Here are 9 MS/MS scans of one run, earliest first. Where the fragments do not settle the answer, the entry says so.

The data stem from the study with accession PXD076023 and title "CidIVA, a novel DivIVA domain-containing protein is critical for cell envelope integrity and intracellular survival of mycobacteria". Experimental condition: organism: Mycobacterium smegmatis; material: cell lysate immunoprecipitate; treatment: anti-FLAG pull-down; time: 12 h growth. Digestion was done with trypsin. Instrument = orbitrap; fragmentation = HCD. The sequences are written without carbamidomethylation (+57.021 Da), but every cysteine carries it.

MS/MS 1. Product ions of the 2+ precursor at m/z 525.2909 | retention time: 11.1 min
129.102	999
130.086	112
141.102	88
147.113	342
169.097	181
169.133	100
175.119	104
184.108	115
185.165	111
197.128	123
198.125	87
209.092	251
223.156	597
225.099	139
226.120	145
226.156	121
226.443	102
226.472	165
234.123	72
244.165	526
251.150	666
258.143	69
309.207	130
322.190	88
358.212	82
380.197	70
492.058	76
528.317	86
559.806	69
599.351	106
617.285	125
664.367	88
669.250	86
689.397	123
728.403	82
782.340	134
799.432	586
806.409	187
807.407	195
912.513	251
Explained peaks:
  147.113 y1
  244.165 y2
  358.212 y3
  528.317 y5
  599.351 y6
  728.403 y7
  799.432 y8
  912.513 y9
  251.150 b2
  322.190 b3
  806.409 b8
  129.102 y1-H2O
  130.086 y1-NH3
  226.156 y2-H2O
  223.156 a2
  807.407 b8 13C
Best match: HLAEAGLNPK
Estimated confidence: near certain, 99%
Could also be: none
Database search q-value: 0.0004; Residues the ladder does not order: G6-L7

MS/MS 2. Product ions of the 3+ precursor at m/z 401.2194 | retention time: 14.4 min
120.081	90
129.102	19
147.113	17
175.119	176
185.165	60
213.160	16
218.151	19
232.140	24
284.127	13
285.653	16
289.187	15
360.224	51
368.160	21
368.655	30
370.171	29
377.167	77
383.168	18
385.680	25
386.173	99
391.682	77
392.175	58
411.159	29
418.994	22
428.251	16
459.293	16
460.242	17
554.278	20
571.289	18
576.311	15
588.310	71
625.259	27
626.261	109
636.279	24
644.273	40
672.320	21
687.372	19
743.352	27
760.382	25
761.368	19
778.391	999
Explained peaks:
  147.113 y1
  218.151 y2
  289.187 y3
  360.224 y4
  459.293 y5
  428.251 b4
  672.320 b6
  743.352 b7
  129.102 y1-H2O
Best match: KEAVEDAVAAAK
Estimated confidence: very likely, 90%
Could also be: none
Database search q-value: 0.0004; Residues the ladder does not order: K1-V4, E5-D6

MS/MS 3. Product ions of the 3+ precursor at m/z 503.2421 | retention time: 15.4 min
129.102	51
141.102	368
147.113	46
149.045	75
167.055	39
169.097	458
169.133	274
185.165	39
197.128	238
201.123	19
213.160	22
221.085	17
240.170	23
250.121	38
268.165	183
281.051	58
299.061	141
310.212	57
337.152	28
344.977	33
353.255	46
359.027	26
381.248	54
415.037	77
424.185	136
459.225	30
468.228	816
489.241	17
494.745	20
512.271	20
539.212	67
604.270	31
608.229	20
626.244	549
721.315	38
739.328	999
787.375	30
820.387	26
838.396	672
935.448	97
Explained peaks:
  489.241 y4
  604.270 y5
  787.375 b8-H2O
Best match: EIAPHAADVDENAR
Estimated confidence: toss-up, 60%
Could also be: none

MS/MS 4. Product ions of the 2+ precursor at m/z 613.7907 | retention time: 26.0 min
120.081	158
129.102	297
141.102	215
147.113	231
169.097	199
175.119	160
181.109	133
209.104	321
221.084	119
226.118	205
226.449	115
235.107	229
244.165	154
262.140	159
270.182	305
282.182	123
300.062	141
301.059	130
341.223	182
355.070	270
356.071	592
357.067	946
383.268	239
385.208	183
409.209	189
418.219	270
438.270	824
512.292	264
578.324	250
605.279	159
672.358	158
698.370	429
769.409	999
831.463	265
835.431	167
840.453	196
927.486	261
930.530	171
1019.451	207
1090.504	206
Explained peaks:
  175.119 y1
  512.292 y4
  698.370 y5
  835.431 y6
  418.219 y6++
  409.209 y6-H2O++
  235.107 a2
  605.279 prec-NH3++
  120.081 imm. F
Best match: DFEHWSIHR
Estimated confidence: near certain, 99%
Could also be: none
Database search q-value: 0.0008; Residues the ladder does not order: D1-E3, S6-H8

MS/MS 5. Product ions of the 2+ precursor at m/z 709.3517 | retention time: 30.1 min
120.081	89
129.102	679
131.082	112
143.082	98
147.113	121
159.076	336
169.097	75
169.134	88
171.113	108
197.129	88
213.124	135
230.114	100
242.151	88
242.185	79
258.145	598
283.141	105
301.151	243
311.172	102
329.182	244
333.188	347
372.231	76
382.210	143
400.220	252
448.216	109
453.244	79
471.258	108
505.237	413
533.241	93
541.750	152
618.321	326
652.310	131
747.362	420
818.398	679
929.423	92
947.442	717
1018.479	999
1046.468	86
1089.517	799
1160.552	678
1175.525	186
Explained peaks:
  333.188 y3
  448.216 y4
  505.237 y5
  618.321 y6
  747.362 y7
  818.398 y8
  947.442 y9
  1018.479 y10
  1089.517 y11
  1160.552 y12
  159.076 b2
  258.145 b3
  329.182 b4
  400.220 b5
  471.258 b6
  311.172 b4-H2O
  382.210 b5-H2O
  453.244 b6-H2O
  131.082 a2
  143.082 int AA
  171.113 int AV
  242.151 int AVA
Best match: SAVAAAEAELGDTGR
Estimated confidence: near certain, 99%
Could also be: none
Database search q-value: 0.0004; Residues the ladder does not order: S1-A2, T13-R15

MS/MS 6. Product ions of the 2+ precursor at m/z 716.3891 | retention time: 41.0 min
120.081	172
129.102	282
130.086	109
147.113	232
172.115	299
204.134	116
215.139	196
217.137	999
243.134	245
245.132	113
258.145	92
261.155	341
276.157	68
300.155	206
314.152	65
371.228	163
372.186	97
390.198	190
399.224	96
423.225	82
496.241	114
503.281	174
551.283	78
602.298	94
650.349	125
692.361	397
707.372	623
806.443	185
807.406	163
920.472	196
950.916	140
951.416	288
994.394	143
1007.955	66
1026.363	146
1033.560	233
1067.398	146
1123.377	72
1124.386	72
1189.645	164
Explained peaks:
  147.113 y1
  204.134 y2
  496.241 y4
  692.361 y6
  920.472 y8
  1033.560 y9
  1189.645 y11
  243.134 b2
  300.155 b3
  399.224 b4
  129.102 y1-H2O
  130.086 y1-NH3
  215.139 a2
  371.228 a4
Best match: LEGVILDPVYEGK
Estimated confidence: near certain, 99%
Could also be: none
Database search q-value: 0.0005; Residues the ladder does not order: L1-E2, L6-D7, P8-V9, Y10-E11

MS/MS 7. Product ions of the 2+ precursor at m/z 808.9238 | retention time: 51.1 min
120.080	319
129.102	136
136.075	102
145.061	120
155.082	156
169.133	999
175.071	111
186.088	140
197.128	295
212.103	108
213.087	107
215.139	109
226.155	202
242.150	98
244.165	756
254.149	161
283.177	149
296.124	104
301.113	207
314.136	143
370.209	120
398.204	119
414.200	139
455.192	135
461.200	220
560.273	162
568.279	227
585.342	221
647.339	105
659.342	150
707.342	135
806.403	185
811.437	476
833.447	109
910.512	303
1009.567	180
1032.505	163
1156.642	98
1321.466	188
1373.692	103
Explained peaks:
  244.165 y2
  585.342 y5
  811.437 y7
  910.512 y8
  1009.567 y9
  1156.642 y10
  461.200 b4
  707.342 b6
  806.403 b7
  1032.505 b9
  1373.692 b12
  129.102 y1-H2O
  226.155 y2-H2O
  296.124 int PDT-H2O
  314.136 int PDT
  455.192 int PEPM
  560.273 int PDTFV
  568.279 int PEPMI
  659.342 int PDTFVV
  120.080 imm. F
Best match: FPDTFVVPEPMIPK
Estimated confidence: very likely, 90%
Could also be: none
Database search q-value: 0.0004; Residues the ladder does not order: F1-T4, P8-E9, P10-I12, P13-K14

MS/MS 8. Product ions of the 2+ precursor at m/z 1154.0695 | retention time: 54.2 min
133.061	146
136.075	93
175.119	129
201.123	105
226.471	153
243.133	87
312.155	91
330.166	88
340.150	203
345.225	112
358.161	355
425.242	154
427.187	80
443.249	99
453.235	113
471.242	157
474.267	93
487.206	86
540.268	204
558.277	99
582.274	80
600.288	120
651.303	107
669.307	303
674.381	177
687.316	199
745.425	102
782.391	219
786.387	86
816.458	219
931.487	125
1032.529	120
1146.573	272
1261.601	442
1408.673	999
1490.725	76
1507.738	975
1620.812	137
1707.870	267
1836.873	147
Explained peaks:
  175.119 y1
  345.225 y3
  474.267 y4
  674.381 y6
  745.425 y7
  816.458 y8
  931.487 y9
  1032.529 y10
  1146.573 y11
  1261.601 y12
  1408.673 y13
  1507.738 y14
  1620.812 y15
  1707.870 y16
  1836.873 y17
  243.133 b2
  358.161 b3
  471.242 b4
  600.288 b5
  687.316 b6
  1490.725 y14-NH3
  340.150 b3-H2O
  453.235 b4-H2O
  582.274 b5-H2O
  669.307 b6-H2O
  782.391 b7-H2O
  330.166 a3
  443.249 a4
  201.123 int SI
Best match: ELDIESIVFDNTDAASLEAVR
Estimated confidence: near certain, 99%
Could also be: none
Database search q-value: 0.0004; Residues the ladder does not order: E1-L2, S16-L17, A19-V20

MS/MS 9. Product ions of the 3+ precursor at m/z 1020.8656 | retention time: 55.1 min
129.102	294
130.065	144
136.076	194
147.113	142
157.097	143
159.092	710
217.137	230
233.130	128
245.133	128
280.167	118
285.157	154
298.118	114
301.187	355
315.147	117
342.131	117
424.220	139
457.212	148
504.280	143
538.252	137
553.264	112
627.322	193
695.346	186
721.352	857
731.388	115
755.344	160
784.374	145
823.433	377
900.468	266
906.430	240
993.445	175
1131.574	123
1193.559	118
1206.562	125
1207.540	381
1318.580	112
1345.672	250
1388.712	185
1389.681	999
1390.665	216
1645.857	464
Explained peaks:
  147.113 y1
  301.187 y3
  731.388 y14++
  1645.857 y16
  823.433 y16++
  1388.712 y26++
  157.097 b2
  285.157 b3
  129.102 a2
  457.212 int PMLD
  627.322 int PMLDAV
  136.076 imm. Y
Best match: GVQPMLDAVIDYLPSPLDVESVQGHVPGK
Estimated confidence: toss-up, 60%
Could also be: none